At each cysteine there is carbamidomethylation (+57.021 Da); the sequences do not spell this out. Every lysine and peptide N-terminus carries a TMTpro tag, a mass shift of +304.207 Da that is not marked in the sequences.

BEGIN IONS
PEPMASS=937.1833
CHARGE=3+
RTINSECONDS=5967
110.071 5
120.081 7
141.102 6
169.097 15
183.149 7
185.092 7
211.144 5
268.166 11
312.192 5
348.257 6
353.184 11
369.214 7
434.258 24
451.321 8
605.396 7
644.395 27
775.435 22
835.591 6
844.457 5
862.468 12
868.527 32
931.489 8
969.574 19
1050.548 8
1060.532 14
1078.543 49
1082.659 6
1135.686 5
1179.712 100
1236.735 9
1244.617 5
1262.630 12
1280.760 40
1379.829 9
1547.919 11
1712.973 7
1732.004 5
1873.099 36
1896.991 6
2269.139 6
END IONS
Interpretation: EPIMSSEPSPAVTPITPTTLIAPR, 99%
Formula: C119[13C]7H210N28[15N]2O39S | Theoretical neutral mass: 2808.5268 Da | Precursor mass error: +0.5 ppm | Explained intensity: 81% | Bond coverage: 12 of 23 | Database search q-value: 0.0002 | Observed mass: 2808.528 Da
Assignments: 868.53 [y8], 969.57 [y9], 1082.66 [y10], 1179.71 [y11], 1280.76 [y12], 1379.83 [y13], 1547.92 [y15], 1732.00 [y17], 434.26 [b1], 644.40 [b3], 775.44 [b4], 862.47 [b5], 1078.54 [b7], 1262.63 [b9], 844.46 [b5-H2O], 931.49 [b6-H2O], 1060.53 [b7-H2O], 1244.62 [b9-H2O], 1050.55 [a7], 141.10 [int PA-CO], 169.10 [int PA], 183.15 [int PI-CO], 185.09 [int PS], 211.14 [int PI], 268.17 [int PAV], 312.19 [int TPI], 353.18 [int PSPA], 369.21 [int PAVT]

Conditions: Species sampled: Rattus norvegicus. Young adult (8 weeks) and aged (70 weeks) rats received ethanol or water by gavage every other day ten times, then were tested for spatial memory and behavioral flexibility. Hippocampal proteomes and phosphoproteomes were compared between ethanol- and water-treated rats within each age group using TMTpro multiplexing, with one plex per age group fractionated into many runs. Sample details: material: hippocampus; time: young adult (8 weeks old at start); tmt mix: ethanol gavage and water gavage rats; fraction: 3. Peptides were generated by digestion with trypsin. Instrument: Q Exactive HF.